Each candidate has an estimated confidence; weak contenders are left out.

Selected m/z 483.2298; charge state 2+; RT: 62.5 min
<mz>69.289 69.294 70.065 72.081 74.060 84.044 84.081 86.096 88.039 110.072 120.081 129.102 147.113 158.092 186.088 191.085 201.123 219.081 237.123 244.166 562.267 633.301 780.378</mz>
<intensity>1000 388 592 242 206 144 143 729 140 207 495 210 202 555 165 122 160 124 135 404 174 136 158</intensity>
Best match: NAFATGC(+57.02)PK, 99%
Mods: carbamidomethylation on C7
Theoretical neutral mass: 964.4437 Da
Intensity explained: 50%
Bond coverage: 5 of 8
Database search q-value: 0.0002
Source protein: Eukaryotic translation initiation factor 3 subunit L (eif-3.L, Q95QW0)
Location: 383-391
Observed mass: 964.445 Da
Residues the ladder does not order: N1-A2, A4-G6
Peak labels: P immonium (70.065), T immonium (74.060), K-NH3 immonium (84.081), F immonium (120.081), y1-H2O (129.102), y1 (147.113), a2 (158.092), b2 (186.088), y2 (244.166), b6 (562.267), y6 (633.301), y7 (780.378)

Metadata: Organism of origin: Caenorhabditis elegans. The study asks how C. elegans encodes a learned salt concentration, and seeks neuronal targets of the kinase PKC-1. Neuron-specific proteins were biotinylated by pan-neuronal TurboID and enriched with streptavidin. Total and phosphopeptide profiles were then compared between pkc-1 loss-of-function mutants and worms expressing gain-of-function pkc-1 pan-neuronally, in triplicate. Sample conditions: material: whole animals, neuronal proteins labelled by TurboID; genotype: pkc-1(nj3) loss of function; pan-neuronal TurboID; time: young adult; extract: streptavidin-enriched proteins, total peptides. Peptides were generated by digestion with trypsin. How were the spectra acquired? On Q Exactive HF, using HCD.